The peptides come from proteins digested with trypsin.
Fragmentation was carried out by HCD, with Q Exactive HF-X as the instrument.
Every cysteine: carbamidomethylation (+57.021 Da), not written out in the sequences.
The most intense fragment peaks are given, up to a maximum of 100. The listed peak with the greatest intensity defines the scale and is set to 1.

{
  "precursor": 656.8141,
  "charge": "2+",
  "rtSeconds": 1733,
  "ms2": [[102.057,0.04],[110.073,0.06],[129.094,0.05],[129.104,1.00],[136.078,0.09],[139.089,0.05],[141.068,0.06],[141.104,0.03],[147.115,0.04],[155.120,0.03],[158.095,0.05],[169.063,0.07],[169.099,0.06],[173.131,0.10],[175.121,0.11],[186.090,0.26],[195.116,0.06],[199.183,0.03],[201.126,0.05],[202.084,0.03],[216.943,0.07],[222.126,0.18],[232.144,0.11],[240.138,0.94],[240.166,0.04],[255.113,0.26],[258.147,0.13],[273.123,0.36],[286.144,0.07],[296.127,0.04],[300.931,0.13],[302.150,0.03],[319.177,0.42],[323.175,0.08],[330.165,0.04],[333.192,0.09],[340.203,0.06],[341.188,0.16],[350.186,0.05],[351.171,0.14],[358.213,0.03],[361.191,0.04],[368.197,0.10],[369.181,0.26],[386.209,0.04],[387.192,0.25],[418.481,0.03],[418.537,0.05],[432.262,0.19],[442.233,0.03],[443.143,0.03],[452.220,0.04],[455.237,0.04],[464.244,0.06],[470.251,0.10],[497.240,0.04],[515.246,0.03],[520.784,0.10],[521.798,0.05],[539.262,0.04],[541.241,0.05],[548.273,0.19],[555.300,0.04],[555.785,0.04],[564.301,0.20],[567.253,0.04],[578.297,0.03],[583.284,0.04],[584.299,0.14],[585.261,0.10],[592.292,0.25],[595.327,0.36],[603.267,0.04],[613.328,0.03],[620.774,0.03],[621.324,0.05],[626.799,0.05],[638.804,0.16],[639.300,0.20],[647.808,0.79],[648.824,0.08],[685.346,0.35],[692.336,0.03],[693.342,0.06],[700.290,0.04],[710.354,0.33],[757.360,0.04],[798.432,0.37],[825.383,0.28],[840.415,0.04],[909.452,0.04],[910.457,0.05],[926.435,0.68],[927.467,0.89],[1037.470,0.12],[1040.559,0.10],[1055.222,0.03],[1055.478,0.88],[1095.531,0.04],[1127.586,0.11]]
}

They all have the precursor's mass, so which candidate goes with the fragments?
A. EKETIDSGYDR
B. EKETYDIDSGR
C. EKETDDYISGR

C, namely EKETDDYISGR.

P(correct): 99%
Identified fragments: [(102.06, "a1"), (136.08, "Y immonium"), (158.10, "y1-NH3"), (173.13, "internal IS-CO"), (175.12, "y1"), (201.13, "internal IS"), (232.14, "y2"), (240.14, "b2-H2O"), (258.15, "b2"), (302.15, "y3-NH3"), (319.18, "y3"), (369.18, "b3-H2O"), (387.19, "b3"), (432.26, "y4"), (541.24, "b9^2"), (578.30, "y5-NH3"), (583.28, "y10-H2O^2"), (585.26, "b5-H2O"), (592.29, "y10^2"), (595.33, "y5"), (603.27, "b5"), (647.81, "p-H2O^2"), (692.34, "y6-H2O"), (700.29, "b6-H2O"), (710.35, "y6"), (825.38, "y7"), (926.44, "y8"), (1037.47, "y9-H2O"), (1055.48, "y9")]
Probably mixed in: ANSIEITNHGTR, charge 2, m/z 656.84; its peaks: b2 186.09, b3 273.12, y3 333.19, b4 386.21, y4 470.25, y5 584.30, y6 685.35, y7 798.43, y9 1040.56